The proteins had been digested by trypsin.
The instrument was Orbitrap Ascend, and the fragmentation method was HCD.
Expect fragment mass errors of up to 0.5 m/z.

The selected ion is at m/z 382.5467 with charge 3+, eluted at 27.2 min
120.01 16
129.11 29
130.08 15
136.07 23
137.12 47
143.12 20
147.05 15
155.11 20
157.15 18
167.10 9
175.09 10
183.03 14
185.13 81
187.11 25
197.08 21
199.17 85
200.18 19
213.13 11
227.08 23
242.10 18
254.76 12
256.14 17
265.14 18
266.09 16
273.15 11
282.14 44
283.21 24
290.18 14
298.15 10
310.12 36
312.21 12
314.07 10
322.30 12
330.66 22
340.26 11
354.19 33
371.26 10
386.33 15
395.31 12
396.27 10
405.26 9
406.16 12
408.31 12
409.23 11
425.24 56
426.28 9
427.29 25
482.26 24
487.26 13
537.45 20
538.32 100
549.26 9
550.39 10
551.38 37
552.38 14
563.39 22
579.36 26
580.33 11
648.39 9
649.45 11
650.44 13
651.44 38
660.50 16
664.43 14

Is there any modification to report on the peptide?
Yes. Modification list: a heavy SILAC label on K6 and a heavy SILAC label on R9.

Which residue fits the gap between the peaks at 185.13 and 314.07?
Difference 128.94, in line with glutamate (E) (residue mass 129.04).

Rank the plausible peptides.
QLDEPK(+8)LER(+10) (99%)

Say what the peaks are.
185.13 y1
314.07 y2
427.29 y3
563.39 y4
282.14 y4^2
660.50 y5
330.66 y5^2
395.31 y6^2
242.10 b2

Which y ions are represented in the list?
y1, y2, y3, y4, y5 and y6.

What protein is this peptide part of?
Eukaryotic translation initiation factor 4B (EIF4B, P23588), residues 390 to 398.

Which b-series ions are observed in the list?
b2.